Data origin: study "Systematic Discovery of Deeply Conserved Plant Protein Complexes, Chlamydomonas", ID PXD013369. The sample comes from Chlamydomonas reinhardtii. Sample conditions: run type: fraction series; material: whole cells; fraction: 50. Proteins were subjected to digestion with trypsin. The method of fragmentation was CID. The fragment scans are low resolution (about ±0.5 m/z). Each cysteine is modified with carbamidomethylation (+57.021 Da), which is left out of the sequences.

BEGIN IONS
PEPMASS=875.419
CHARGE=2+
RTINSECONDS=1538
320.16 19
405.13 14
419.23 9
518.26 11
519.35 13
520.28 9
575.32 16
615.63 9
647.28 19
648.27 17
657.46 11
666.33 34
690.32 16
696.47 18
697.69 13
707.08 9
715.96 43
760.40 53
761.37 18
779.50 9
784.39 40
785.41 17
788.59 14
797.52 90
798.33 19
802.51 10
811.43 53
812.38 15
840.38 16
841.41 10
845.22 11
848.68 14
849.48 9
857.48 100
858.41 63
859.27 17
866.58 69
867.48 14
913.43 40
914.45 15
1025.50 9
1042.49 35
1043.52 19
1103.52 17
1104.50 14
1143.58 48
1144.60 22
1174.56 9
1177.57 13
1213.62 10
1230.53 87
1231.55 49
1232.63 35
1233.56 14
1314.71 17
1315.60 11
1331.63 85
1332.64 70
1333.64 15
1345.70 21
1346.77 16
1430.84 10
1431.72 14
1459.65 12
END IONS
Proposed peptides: {"GVYVTSTEEHELNGSK": "almost certain, 99%"}
Mods: none; Chemical formula: C74H116N20O29; Calculated monoisotopic mass: 1748.8217 Da; Share of listed intensity explained: 59%; Backbone bonds with an ion: 13 of 15; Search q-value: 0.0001; Protein's organism: Chlamydomonas reinhardtii; Measured neutral mass: 1748.823 Da; Order not fixed by the main ion series: G1-V2, G14-S15
Peak assignments:
- b3, 320.16
- y4, 405.13
- b4, 419.23
- y5, 518.26
- b5, 520.28
- y6, 647.28
- y12 2+, 666.33
- b7-H2O, 690.32
- y13 2+, 715.96
- y7, 784.39
- y7 isotope, 785.41
- y14 2+, 797.52
- b15 2+, 802.51
- prec-H2O 2+, 866.58
- y8, 913.43
- y8 isotope, 914.45
- y9-NH3, 1025.50
- y9, 1042.49
- y9 isotope, 1043.52
- b10, 1103.52
- b10 isotope, 1104.50
- y10, 1143.58
- y10 isotope, 1144.60
- y11, 1230.53
- y11 isotope, 1231.55
- y12, 1331.63
- y12 isotope, 1332.64
- b12, 1345.70
- b12 isotope, 1346.77
- a13, 1431.72
- b13, 1459.65